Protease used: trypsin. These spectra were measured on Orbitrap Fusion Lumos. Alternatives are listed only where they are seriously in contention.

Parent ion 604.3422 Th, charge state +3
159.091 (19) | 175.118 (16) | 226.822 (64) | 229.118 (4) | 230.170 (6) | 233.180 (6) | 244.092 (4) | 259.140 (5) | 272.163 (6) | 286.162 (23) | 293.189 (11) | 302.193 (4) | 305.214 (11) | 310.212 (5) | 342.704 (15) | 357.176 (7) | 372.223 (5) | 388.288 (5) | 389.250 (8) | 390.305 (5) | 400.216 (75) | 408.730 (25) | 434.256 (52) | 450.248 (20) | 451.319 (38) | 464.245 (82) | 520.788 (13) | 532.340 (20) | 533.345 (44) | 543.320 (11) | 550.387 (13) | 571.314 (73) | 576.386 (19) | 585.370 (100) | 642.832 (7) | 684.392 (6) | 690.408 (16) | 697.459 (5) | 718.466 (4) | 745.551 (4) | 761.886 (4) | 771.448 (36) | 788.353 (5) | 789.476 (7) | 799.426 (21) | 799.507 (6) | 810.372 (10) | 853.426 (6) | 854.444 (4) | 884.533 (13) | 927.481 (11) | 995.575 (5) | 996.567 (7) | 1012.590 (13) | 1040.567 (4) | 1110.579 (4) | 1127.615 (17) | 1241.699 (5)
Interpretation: [+304.2071]-EHIDQLWPVLTR (high, 99%)
Chemical formula: C77[13C]7H132N20[15N]2O22
Share of listed intensity explained: 64%
Backbone bonds with an ion: 9 of 11
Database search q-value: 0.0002
Neutral mass: 1810.005 Da
Residues whose order the peaks leave open: P8-V9, L10-T11
Annotated peaks:
* 175.118 = y1
* 389.250 = y3
* 585.370 = y5
* 293.189 = y5^2
* 771.448 = y6
* 884.533 = y7
* 1012.590 = y8
* 1127.615 = y9
* 434.256 = b1
* 571.314 = b2
* 286.162 = b2^2
* 684.392 = b3
* 342.704 = b3^2
* 799.426 = b4
* 400.216 = b4^2
* 927.481 = b5
* 464.245 = b5^2
* 1040.567 = b6
* 520.788 = b6^2
* 259.140 = y2-NH3
* 372.223 = y3-NH3
* 543.320 = a2
* 229.118 = int ID
* 244.092 = int DQ
* 310.212 = int PVL
* 357.176 = int IDQ
* 159.091 = imm(W)
* 305.214 = cleaved tag